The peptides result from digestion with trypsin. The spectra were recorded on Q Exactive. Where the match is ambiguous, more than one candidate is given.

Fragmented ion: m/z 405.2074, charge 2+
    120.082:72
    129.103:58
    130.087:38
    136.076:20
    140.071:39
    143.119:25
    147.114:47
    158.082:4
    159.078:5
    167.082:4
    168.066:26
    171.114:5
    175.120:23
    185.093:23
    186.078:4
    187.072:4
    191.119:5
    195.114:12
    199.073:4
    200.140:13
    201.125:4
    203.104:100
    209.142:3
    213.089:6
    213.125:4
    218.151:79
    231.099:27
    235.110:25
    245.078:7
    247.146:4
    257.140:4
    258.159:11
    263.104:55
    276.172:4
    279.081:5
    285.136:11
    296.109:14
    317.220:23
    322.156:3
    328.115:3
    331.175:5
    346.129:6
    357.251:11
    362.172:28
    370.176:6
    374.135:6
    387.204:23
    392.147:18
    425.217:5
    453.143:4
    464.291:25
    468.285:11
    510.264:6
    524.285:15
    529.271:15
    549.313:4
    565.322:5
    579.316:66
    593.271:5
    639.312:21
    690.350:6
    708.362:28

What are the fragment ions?
120.082	imm. F
129.103	y1-H2O+
130.087	y1-NH3+
143.119	internal VA-CO
147.114	y1+
171.114	internal VA
200.140	y2-H2O+
201.125	y2-NH3+
203.104	a2+
213.089	b2-H2O+
218.151	y2+
231.099	b2+
235.110	internal DF-CO
245.078	internal ED
247.146	internal FV
263.104	internal DF
317.220	y3+
328.115	b3-H2O+
346.129	b3+
362.172	internal DFV
374.135	internal EDF-H2O
392.147	internal EDF
464.291	y4+
579.316	y5+
690.350	y6-H2O+
708.362	y6+

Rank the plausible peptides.
TEDFVAK
Posterior probability: 99%
Alternatives: -

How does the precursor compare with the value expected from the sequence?
Against the calculated m/z of 405.2056, the error is +4.4 ppm.

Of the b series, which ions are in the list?
b2 and b3.

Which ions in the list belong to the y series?
y1, y2, y3, y4, y5 and y6.

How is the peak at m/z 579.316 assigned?
The peak at m/z 579.316 belongs to y5+, i.e. the last 5 residues (DFVAK), charge 1+.